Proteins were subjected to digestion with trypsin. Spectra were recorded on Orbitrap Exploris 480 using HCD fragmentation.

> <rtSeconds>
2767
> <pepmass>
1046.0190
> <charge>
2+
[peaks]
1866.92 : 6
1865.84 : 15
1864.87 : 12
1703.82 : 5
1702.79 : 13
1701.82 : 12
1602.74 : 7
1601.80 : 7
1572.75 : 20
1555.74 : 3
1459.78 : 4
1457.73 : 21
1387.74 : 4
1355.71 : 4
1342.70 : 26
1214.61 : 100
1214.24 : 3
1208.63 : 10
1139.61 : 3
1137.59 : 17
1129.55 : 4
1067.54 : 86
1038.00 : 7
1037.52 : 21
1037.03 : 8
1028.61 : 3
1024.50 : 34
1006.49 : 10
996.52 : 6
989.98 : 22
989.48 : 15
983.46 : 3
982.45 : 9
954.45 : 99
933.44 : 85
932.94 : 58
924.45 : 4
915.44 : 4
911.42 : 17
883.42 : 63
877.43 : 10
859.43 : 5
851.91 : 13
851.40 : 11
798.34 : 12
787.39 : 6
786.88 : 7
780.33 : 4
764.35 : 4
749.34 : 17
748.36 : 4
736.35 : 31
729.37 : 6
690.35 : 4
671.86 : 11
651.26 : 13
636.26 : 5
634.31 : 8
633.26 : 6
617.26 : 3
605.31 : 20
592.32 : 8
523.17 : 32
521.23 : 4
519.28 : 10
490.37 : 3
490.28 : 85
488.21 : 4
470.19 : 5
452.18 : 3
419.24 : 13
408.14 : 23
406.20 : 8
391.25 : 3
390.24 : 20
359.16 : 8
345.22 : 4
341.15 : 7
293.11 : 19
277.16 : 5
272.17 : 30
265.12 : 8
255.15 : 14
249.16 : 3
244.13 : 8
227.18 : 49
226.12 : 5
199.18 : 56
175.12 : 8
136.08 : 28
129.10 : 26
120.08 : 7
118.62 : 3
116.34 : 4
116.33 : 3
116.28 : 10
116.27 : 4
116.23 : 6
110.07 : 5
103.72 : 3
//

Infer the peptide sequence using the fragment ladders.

At charge 2+, a precursor m/z of 1046.0190 gives a neutral mass of 2090.023 Da.

Start at 19.018 (water plus a proton) and follow the y series from the C-terminus:
y1 175.12: +156.10 = R
y2 272.17: +97.05 = P
y3 419.24: +147.07 = F
y4 490.28: +71.04 = A
y5 605.31: +115.03 = D
y6 736.35: +131.04 = M
y7 883.42: +147.07 = F
y8 954.45: +71.03 = A
y9 1067.54: +113.09 = L/I
y10 1214.61: +147.07 = F
y11 1342.70: +128.09 = K
y12 1457.73: +115.03 = D
y13 1572.75: +115.02 = D
y15 1864.87: +292.12 = a mass that would fit E + Y
Going from the last y ion to the whole peptide (MH+): 226.16 = tentatively L/I + L/I

The b-ion series, read from the N-terminus, with a start of 1.007 (one proton):
b2 227.18: +226.17 = tentatively L/I + L/I
b3 390.24: +163.06 = Y
b4 519.28: +129.04 = E
b5 634.31: +115.03 = D
b6 749.34: +115.03 = D
b7 877.43: +128.09 = K
b8 1024.50: +147.07 = F
b9 1137.59: +113.09 = L/I
b10 1208.63: +71.04 = A

Together the steps give [gap 226.17]YEDDKFLAFMDAFPR, with each open stretch written as its mass. L stands for leucine or isoleucine, which have the same mass.

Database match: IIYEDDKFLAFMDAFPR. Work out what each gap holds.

- II: calculated 226.168, observed 226.17
The peptide's calculated mass is 2090.018 Da.

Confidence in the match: secure, 99%
Ion assignments:
immonium F 120.08
immonium Y 136.08
y1 175.12
a2 199.18
b2 227.18
internal-DK 244.13
internal-IY-CO 249.16
y2-NH3 255.15
internal-YE-CO 265.12
y2 272.17
internal-IY 277.16
internal-YE 293.11
internal-DDK 359.16
b3 390.24
internal-IYE 406.20
internal-YED 408.14
y3 419.24
y4 490.28
b4 519.28
internal-IYED 521.23
internal-YEDD 523.17
y5 605.31
b5 634.31
y11++ 671.86
y12++ 729.37
y6 736.35
b6 749.34
y13++ 786.88
y14++ 851.40
y14++ isotope 851.91
b7-H2O 859.43
b7 877.43
y7 883.42
y15++ 932.94
y15++ isotope 933.44
y8 954.45
y16++ 989.48
y16++ isotope 989.98
b8-H2O 1006.49
b8 1024.50
parent-H2O++ 1037.03
parent-NH3++ 1037.52
y9 1067.54
b9 1137.59
b10 1208.63
y10 1214.61
y11 1342.70
y12 1457.73
y13-NH3 1555.74
y13 1572.75
y14 1701.82
y15 1864.87